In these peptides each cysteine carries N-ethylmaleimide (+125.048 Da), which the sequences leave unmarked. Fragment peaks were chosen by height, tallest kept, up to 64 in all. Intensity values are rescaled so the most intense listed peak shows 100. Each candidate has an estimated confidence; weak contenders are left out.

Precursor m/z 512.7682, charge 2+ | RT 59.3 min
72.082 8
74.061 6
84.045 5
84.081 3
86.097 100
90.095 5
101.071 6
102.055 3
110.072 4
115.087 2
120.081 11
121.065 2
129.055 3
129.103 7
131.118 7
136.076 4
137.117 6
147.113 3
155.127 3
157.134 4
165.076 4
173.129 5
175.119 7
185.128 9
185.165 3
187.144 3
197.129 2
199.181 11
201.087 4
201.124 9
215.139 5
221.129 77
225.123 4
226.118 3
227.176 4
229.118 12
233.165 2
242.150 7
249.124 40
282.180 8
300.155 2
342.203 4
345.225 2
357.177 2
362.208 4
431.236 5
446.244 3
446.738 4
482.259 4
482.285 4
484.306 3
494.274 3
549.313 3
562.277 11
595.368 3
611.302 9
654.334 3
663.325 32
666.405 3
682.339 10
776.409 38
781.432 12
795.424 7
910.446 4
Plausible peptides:
1. TFLTMQQR - 0.99
Formula: C44H73N13O13S
Monoisotopic mass: 1023.5172 Da
Precursor mass error: +4.6 ppm
Backbone bonds with an ion: 5 of 7
Order not shown by the fragments: T1-F2
Peak identities: 86.097: immonium L/I, 221.129: a2, 249.124: b2, 776.409: y6, 663.325: y5, 562.277: y4, 120.081: immonium F, 175.119: y1, 74.061: a1, 101.071: immonium Q, 215.139: internal-LT, 431.236: y3, 84.045: immonium Q-NH3, 362.208: b3, 187.144: internal-LT-CO, 197.129: internal-LT-H2O

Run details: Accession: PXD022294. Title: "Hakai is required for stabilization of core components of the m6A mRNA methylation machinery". The sample was prepared from Drosophila melanogaster. Recorded for this sample: strain: S2R+; material: cells; silac mix: Hakai knockdown (heavy) vs lacZ control knockdown (light), forward. For digestion, trypsin was used. The fragmentation method was HCD, and the measurements were made on Q Exactive Plus.